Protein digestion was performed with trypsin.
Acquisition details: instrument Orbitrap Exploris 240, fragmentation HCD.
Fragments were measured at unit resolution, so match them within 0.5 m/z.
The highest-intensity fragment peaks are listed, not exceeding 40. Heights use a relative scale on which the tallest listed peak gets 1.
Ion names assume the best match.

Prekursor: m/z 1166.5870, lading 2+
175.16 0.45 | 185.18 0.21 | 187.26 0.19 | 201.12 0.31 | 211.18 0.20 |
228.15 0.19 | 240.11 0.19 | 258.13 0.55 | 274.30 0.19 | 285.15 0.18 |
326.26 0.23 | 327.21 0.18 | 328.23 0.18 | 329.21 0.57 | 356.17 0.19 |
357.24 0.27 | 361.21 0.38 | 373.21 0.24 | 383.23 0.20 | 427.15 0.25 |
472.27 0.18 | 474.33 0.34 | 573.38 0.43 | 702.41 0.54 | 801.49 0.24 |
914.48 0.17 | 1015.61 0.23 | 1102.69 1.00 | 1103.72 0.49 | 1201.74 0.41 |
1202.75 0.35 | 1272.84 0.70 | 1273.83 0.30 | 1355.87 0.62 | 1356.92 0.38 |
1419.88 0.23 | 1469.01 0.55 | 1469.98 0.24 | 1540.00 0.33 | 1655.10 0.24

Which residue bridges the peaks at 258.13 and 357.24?
Measured gap 99.11 versus residue mass 99.07: a match to valine (V).

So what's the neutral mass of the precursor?
Multiplying (m/z − 1.00728) by 2 gives a neutral mass of 2331.159 Da.

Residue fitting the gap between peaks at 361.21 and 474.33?
Difference 113.12, in line with leucine or isoleucine (L/I) (residue mass 113.08).

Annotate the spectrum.
| m/z | ion |
|---|---|
| 175.16 | y1 +R |
| 361.21 | y3 +GE |
| 474.33 | y4 +L |
| 573.38 | y5 +V |
| 702.41 | y6 +E |
| 801.49 | y7 +V |
| 914.48 | y8 +L |
| 1015.61 | y9 +T |
| 1102.69 | y10 +S |
| 1201.74 | y11 +V |
| 1272.84 | y12 +A |
| 1419.88 | y13 +M[Oxidation] |
| 201.12 | b2 +AE |
| 258.13 | b3 +G |
| 357.24 | b4 +V |
| 240.11 | b3-H2O |
| 329.21 | a4 |
| 1103.72 | y10 M+1 |
| 1202.75 | y11 M+1 |
| 1273.83 | y12 M+1 |

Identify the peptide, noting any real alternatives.
AEGVQEDALM[Oxidation]AVSTLVEVLGER
Confidence: 99%

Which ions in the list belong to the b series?
b2, b3 and b4.